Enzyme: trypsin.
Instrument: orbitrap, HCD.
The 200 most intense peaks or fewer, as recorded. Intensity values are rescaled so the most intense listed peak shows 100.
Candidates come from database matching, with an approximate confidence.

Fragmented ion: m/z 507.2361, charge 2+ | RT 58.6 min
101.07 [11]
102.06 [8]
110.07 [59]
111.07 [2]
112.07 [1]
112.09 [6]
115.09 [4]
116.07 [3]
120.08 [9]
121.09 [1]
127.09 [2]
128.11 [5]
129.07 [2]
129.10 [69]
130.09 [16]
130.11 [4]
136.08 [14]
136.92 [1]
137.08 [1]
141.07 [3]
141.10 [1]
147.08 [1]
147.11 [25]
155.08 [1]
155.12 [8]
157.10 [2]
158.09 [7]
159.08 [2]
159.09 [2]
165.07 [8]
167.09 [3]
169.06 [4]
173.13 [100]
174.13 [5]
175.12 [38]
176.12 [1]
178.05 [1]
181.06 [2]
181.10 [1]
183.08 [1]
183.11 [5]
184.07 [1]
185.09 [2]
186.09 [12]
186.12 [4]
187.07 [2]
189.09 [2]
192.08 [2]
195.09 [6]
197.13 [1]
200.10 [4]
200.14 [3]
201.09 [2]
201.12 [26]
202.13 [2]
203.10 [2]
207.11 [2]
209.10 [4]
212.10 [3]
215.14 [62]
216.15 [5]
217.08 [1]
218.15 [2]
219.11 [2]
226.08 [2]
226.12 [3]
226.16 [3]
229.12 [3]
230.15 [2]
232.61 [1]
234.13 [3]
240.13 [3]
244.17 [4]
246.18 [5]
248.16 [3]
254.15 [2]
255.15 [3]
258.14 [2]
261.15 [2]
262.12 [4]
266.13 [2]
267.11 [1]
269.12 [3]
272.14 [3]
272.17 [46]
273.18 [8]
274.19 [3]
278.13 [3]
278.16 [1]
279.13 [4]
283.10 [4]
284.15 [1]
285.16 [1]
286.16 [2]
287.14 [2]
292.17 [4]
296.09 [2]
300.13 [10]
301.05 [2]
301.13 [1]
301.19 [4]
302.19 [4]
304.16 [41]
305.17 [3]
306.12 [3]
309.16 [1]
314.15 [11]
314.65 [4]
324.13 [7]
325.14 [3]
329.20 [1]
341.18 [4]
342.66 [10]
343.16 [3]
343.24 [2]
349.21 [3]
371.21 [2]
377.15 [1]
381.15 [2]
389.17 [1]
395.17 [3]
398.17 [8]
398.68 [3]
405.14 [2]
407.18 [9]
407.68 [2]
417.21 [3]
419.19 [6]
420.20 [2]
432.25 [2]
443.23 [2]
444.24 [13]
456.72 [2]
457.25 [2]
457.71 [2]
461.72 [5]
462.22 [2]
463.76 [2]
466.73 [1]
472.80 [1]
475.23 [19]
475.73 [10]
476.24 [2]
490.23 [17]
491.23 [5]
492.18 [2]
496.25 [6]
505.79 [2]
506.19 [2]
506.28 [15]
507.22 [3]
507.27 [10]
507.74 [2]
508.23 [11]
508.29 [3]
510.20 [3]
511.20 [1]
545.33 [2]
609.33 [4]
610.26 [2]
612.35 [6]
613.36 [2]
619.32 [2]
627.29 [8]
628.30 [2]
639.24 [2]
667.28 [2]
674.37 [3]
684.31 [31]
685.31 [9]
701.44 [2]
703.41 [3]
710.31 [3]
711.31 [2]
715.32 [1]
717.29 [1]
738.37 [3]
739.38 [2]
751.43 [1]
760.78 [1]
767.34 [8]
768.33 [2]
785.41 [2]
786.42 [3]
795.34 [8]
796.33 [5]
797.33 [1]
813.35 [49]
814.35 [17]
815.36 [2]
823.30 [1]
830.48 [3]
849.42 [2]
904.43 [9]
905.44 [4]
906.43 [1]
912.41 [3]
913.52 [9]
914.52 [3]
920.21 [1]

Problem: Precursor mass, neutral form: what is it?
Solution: Neutral mass: 1012.458 Da; formula: (m/z − 1.00728) × 2.

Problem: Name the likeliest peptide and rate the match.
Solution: TVEGHADER
Confidence in the match: 99%

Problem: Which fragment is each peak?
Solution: [(173.13, "a2"), (110.07, "imm(H)"), (813.35, "y7"), (304.16, "y2"), (175.12, "y1"), (684.31, "y6"), (201.12, "b2"), (814.35, "y7 M+1"), (490.23, "y4"), (314.15, "y5(2+)"), (342.66, "y6(2+)"), (685.31, "y6 M+1"), (407.18, "y7(2+)"), (102.06, "imm(E)"), (627.29, "y5"), (398.17, "y7-H2O(2+)"), (795.34, "y7-H2O"), (158.09, "y1-NH3"), (324.13, "int EGH"), (112.09, "imm(R-NH3)"), (195.09, "int GH"), (419.19, "y3"), (174.13, "a2 M+1"), (183.11, "b2-H2O"), (491.23, "y4 M+1"), (209.10, "int HA"), (314.65, "y5(2+) M+1"), (169.06, "int EG-H2O"), (710.31, "b7"), (167.09, "int GH-CO"), (343.16, "y6(2+) M+1"), (306.12, "int EGH-H2O"), (229.12, "int VE"), (305.17, "y2 M+1"), (398.68, "y7-H2O(2+) M+1"), (395.17, "int EGHA"), (325.14, "int EGH M+1"), (381.15, "int GHAD"), (111.07, "imm(H) M+1"), (202.13, "b2 M+1"), (610.26, "y5-NH3"), (287.14, "y2-NH3"), (711.31, "b7 M+1"), (407.68, "y7(2+) M+1"), (667.28, "y6-NH3"), (159.08, "int EG-CO"), (456.72, "y8(2+)"), (628.30, "y5 M+1"), (187.07, "int EG"), (420.20, "y3 M+1"), (815.36, "y7 M+2"), (176.12, "y1 M+1")]

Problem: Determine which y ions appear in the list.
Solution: y1, y2, y3, y4, y5, y6, y7 and y8.

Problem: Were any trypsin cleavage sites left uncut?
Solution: None were missed.